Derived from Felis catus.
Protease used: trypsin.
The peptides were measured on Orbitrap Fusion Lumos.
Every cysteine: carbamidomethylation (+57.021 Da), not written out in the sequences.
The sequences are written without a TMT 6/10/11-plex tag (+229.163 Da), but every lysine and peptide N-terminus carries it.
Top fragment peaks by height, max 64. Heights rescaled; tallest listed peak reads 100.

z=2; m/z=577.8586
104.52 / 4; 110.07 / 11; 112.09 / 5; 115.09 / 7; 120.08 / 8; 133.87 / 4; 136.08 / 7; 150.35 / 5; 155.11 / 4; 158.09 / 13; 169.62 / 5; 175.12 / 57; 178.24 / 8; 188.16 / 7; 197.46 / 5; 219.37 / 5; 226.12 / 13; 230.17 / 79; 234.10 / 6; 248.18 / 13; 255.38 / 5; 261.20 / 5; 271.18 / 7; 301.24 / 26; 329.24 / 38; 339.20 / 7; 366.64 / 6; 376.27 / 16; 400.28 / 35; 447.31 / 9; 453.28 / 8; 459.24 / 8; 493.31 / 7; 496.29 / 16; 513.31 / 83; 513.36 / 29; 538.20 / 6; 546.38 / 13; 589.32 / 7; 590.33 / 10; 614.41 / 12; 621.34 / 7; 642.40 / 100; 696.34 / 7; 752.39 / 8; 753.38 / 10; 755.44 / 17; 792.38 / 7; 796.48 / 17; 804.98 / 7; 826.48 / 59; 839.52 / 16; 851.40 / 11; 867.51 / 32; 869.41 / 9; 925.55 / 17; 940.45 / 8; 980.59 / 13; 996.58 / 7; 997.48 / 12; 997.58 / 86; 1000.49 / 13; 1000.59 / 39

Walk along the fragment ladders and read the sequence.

The precursor has m/z 577.8586 and charge 2+, which gives a neutral mass of 1153.703 Da.

y ions in order from the C-terminus, measured from water plus a proton (19.018):
y1 175.12: +156.10 = R
y(n) 513.31: +338.19 = a stretch of undetermined residues
y(n) 755.44: +242.13 = perhaps E + L/I (order unknown)
y(n) 826.48: +71.04 = A
MH+ - last y ion: 328.23 = V with the terminal +229.16

b ions, from the N-terminus, starting at a proton (1.007):
b1 329.24: +328.23 = V with the terminal +229.16
b2 400.28: +71.04 = A
b3 513.36: +113.08 = L/I
b4 642.40: +129.04 = E
b6 796.48: +154.08 = perhaps G + P (order unknown)
b7 867.51: +71.03 = A
b8 980.59: +113.08 = L/I
From: last b ion; to: whole peptide (MH+ - H2O); difference: 156.11 = R

That gives VALE[gap 154.08]ALR; these steps do not settle the rest. I and L are not distinguished.

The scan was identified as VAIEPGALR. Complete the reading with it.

Gap 154.08 -> PG (154.074)
The whole peptide comes to 1153.702 Da, against 1153.703 measured.

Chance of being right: 0.99
Peak assignments:
642.40  b4
513.31  y5
230.17  whole tag
826.48  y8
175.12  y1
329.24  b1
400.28  b2
867.51  b7
513.36  b3
301.24  a1
796.48  b6
755.44  y7
839.52  a7
496.29  y5-17
158.09  y1-17
980.59  b8
226.12  internal PGA
614.41  a4
339.20  internal PGAL
271.18  y2-17
112.09  immonium R-17